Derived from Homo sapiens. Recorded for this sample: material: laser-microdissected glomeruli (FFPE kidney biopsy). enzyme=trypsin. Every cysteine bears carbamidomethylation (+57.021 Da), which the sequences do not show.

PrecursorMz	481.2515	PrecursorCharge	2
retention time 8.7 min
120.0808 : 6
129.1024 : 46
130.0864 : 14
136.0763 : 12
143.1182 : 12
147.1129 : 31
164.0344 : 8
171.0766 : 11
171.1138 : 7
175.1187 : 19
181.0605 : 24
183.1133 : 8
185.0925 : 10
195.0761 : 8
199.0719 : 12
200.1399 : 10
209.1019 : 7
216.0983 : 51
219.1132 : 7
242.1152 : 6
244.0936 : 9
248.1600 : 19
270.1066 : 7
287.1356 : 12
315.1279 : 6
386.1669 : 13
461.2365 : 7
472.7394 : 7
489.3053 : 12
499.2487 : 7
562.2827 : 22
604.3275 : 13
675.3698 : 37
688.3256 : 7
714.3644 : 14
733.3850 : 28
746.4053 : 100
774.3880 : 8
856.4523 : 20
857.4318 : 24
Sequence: SQAADQITK
Est. probability: 99%
Modifications: none; Monoisotopic mass: 960.4876 Da; Precursor mass error: +0.9 ppm; Explained intensity: 64%; Cleavages seen: 6 of 8; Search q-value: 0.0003; Protein: Succinate--CoA ligase [GDP-forming] subunit beta, mitochondrial (SUCLG2, Q96I99); Protein positions: 219-227; Order taken from the database: S1-Q2, Q6-I7
Fragment assignments: y1-H2O = 129.10 | y1-NH3 = 130.09 | y1 = 147.11 | b2-NH3 = 199.07 | b2 = 216.10 | int(DQ) = 244.09 | y2 = 248.16 | b3-NH3 = 270.11 | b3 = 287.14 | int(ADQ) = 315.13 | int(QAAD) = 386.17 | precursor-NH3++ = 472.74 | y4 = 489.31 | y5 = 604.33 | y6 = 675.37 | y7 = 746.41 | y8-H2O = 856.45 | y8-NH3 = 857.43